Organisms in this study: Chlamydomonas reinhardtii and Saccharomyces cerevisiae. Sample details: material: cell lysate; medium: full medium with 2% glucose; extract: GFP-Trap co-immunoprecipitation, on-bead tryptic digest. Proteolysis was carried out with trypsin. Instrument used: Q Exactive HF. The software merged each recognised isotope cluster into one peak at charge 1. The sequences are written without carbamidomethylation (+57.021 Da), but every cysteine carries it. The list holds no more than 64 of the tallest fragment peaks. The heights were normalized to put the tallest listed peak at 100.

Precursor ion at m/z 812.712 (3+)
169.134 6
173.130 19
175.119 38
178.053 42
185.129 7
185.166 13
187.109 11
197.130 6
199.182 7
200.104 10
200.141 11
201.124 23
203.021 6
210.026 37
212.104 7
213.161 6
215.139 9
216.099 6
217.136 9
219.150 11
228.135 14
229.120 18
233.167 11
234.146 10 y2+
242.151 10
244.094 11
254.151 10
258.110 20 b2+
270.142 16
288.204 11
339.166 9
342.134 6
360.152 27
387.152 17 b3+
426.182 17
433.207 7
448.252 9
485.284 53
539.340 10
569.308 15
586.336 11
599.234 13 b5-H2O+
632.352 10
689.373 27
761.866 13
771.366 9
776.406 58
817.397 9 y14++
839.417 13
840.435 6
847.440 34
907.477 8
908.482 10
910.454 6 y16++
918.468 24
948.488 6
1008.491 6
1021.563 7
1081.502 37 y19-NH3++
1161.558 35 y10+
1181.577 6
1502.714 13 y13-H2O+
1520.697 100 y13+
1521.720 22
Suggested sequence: (carb)-DVEETVSIPFDPSKDTFDHSK
ID confidence: 0.30
Other possibilities: none in contention